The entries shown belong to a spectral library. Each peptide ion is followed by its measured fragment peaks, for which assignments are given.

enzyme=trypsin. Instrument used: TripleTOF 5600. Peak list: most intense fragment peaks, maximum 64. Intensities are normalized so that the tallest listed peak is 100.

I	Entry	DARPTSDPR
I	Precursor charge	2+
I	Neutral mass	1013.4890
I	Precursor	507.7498
# 质荷比;相对强度;归属
140.0825;3;
159.0751;5;a2
175.1212;11;y1
255.1473;12;y2-NH3
272.1710;100;y2
301.1019;3;
315.1824;4;a3
343.1678;9;b3
379.2250;3;
401.1692;9;
403.9782;4;
498.1941;3;
556.3110;9;
628.3030;19;b6
671.3363;12;
743.3069;21;
743.3223;23;
743.3400;78;b7
744.3176;23;
1014.4875;51;p
Est. probability: 98%

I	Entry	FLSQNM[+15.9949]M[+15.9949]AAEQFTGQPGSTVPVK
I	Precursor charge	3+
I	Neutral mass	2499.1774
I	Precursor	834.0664
# 质荷比;相对强度;归属
120.0793;3;imm(F)
147.1122;2;y1
233.1647;4;a2
240.0978;2;internal EQ-H2O
249.1242;2;internal FT
258.1078;3;internal EQ
261.1569;3;b2
287.1343;5;internal TGQ
307.1429;3;
325.1509;5;
329.1489;2;
343.2344;49;y3
424.2200;5;
434.2072;3;
442.2282;3;internal PGSTV
442.3040;4;y4
543.3469;2;y5
562.2638;3;
630.3788;2;y6
687.4012;5;y7
691.2997;3;
737.3254;3;b6
784.4587;100;y8
785.4291;4;
828.0617;6;p-H2O³⁺
849.8674;2;
884.3528;2;
884.3707;2;b7
895.4856;2;y9-NH3
912.5159;6;y9
955.3801;3;
955.4023;8;b8
955.4282;2;
969.5350;28;y10
1009.4224;2;b9-NH3
1026.4180;7;
1026.4319;2;b9
1026.4604;8;
1070.4729;5;
1070.5482;5;
1070.5845;22;y11
1079.4778;5;
1155.4531;2;
1155.4738;9;b10
1155.4919;5;
1155.5166;3;
1217.6211;3;
1217.6584;11;y12
1283.5190;7;
1283.5353;6;b11
1283.5632;5;
1345.7026;3;y13
1402.6008;2;a12
1412.5753;3;b12-H2O
1430.5850;3;
1430.6075;15;b12
1430.6335;4;
1513.6500;6;b13-H2O
1531.6455;20;b13
1570.6743;3;b14-H2O
1587.6934;3;
1605.7125;3;
1716.7311;13;b15
1716.7750;6;
Est. probability: 99%

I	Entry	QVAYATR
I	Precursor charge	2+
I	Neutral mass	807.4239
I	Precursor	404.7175
# 质荷比;相对强度;归属
136.0750;44;imm(Y)
183.1121;33;
200.1377;44;a2
207.1146;56;internal AY-CO
235.1092;33;internal AY
272.1761;33;
284.8860;56;
347.2009;33;y3
369.0787;22;
395.7141;22;p-H2O²⁺
510.2586;44;y4
581.3135;100;y5
680.3900;22;
Est. probability: 95%